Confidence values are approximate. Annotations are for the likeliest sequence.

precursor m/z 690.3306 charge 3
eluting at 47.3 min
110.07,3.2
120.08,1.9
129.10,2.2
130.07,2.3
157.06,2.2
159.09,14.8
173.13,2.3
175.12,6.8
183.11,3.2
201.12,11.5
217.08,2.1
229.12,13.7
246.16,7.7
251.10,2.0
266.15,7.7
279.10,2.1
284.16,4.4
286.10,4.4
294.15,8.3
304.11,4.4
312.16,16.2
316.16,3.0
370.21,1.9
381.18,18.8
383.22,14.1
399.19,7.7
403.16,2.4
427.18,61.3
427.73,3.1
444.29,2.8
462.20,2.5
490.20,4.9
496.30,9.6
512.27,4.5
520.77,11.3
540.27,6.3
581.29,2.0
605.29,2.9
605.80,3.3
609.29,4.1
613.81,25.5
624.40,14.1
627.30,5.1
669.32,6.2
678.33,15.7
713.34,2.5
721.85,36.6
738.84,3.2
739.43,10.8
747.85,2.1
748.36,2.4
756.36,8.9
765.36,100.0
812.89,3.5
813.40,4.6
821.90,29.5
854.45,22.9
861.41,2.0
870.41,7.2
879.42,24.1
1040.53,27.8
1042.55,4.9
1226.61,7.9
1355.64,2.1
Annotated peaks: {"y1 +R": 175.12, "y2 +A": 246.16, "y3 +H": 383.22, "y4 +L": 496.30, "y5 +K": 624.40, "y6++ +D": 370.21, "y7 +D": 854.45, "y7++": 427.73, "y8 +W": 1040.53, "y8++": 520.77, "y9 +W": 1226.61, "y9++": 613.81, "y10 +E": 1355.64, "y10++": 678.33, "y11++ +S": 721.85, "y12++ +S": 765.36, "y13++ +L": 821.90, "y14++ +D": 879.42, "b3 +(-17.03)-QSL": 312.16, "b4 +D": 427.18, "b5 +L": 540.27, "b6 +S": 627.30, "y9-NH3++": 605.29, "y10-H2O++": 669.32, "y11-NH3++": 713.34, "y12-H2O++": 756.36, "y13-H2O++": 812.89, "y13-NH3++": 813.40, "y14-H2O++": 870.41, "b3-H2O": 294.15, "b6-H2O": 609.29, "a3": 284.16, "a4": 399.19, "a5": 512.27, "int SL-CO": 173.13, "int SL-H2O": 183.11, "int SL": 201.12, "int SE": 217.08, "int LD": 229.12, "int SSE-H2O": 286.10, "int SSE": 304.11, "int SEW": 403.16, "int SSEW": 490.20, "H immonium": 110.07, "W immonium": 159.09, "y9-NH3++ M+1": 605.80}
Candidate: (-17.03)-QSLDLSSEWWDDKLHAR (99%)
Modifications: cyclisation to pyroglutamate on the N-terminus; Theoretical neutral mass: 2067.9650 Da; Explained intensity: 89%; Bond coverage: 14 of 16; Protein match: Breast cancer metastasis-suppressor 1 (BRMS1, Q9HCU9); Organism: Homo sapiens; Measured neutral mass: 2067.970 Da; Residues whose order the peaks leave open: Q1-L3

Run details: The sample analysed here came from Homo sapiens. Cleaved with trypsin. The fragmentation method was HCD.